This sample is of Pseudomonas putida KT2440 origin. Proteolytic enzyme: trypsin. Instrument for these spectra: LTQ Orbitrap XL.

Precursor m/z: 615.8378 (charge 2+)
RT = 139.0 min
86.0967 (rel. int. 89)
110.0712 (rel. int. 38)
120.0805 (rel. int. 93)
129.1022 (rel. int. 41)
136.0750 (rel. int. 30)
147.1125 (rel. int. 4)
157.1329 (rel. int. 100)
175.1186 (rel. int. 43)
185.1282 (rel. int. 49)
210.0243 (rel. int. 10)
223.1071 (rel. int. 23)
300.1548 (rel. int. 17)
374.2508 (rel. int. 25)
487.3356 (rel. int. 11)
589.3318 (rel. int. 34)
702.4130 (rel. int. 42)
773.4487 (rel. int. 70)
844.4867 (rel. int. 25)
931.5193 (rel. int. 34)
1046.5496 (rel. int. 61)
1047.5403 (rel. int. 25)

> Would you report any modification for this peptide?
No, there is none to report.

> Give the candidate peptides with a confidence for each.
ALDSAALTEAIR
Confidence: confident
Competing matches: none

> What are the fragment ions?
157.1329 a2 | 86.0967 imm(L/I) | 773.4487 y7 | 1046.5496 y10 | 185.1282 b2 | 175.1186 y1 | 702.4130 y6 | 931.5193 y9 | 589.3318 y5 | 844.4867 y8 | 300.1548 b3

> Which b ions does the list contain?
b2 and b3.

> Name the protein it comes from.
3-dehydroquinate synthase (aroB, Q88CV2), residues 207 to 218.

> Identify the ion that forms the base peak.
The signal at m/z 157.1329 corresponds to a2, namely the first 2 residues (AL), charge 1+, minus CO.

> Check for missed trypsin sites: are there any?
Count: 0.